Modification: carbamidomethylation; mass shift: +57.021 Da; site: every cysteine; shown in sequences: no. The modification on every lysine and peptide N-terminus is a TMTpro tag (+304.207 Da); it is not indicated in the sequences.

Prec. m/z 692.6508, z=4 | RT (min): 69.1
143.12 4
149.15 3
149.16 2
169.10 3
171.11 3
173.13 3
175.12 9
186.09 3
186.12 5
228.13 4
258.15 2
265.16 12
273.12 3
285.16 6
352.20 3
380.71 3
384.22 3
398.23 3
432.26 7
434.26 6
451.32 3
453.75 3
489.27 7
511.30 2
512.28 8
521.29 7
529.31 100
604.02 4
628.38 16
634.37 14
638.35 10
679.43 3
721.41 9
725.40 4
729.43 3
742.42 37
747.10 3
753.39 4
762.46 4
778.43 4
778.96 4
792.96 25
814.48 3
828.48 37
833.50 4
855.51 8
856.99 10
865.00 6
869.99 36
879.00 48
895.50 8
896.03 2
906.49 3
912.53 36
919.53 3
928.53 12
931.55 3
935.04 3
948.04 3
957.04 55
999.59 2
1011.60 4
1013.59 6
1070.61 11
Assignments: 175.12 (y1 +R) | 432.26 (y4 +ASV) | 529.31 (y5 +P) | 265.16 (y5 2+) | 628.38 (y6 +V) | 742.42 (y7 +N) | 855.51 (y8 +L) | 912.53 (y9 +G) | 1011.60 (y10 +V) | 896.03 (y18 2+) | 931.55 (y19 2+ +A) | 434.26 (b1 +E) | 521.29 (b2 +S) | 634.37 (b3 +L) | 721.41 (b4 +S) | 778.43 (b5 +G) | 906.49 (b6 +Q) | 638.35 (b10 2+) | 792.96 (b13 2+ +PLV) | 828.48 (b14 2+ +A) | 879.00 (b15 2+ +T) | 928.53 (b16 2+ +V) | 957.04 (b17 2+ +G) | 1013.59 (b18 2+ +L) | 1070.61 (b19 2+ +N) | 511.30 (y5-H2O) | 512.28 (y5-NH3) | 725.40 (y7-NH3) | 895.50 (y9-NH3) | 869.99 (b15-H2O 2+) | 919.53 (b16-H2O 2+) | 948.04 (b17-H2O 2+) | 143.12 (int VA-CO) | 169.10 (int PA) | 171.11 (int VA) | 186.09 (int GQ) | 228.13 (int LN) | 258.15 (int LSG) | 273.12 (int SGQ) | 285.16 (int GLN) | 384.22 (int VGLN)
Suggested sequence: ESLSGQAAARPLVATVGLNVPASVR
Reliability: 99%
Modified residues: only the fixed ones
Formula: C114[13C]7H208N34[15N]2O37
Calculated monoisotopic mass: 2766.5677 Da
Backbone bonds with an ion: 18 of 24
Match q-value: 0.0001
Taxon: Mus musculus
Precursor neutral mass: 2766.574 Da
Stretches of unproven order: A8-R10, P11-V13, A22-V24

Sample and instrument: The origin of the sample is Mus musculus. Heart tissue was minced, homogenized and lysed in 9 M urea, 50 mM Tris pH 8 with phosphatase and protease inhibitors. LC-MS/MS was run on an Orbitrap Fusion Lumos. Experimental condition: material: heart. Peptides were produced with trypsin as the protease. These are HCD spectra acquired on Orbitrap Fusion Lumos.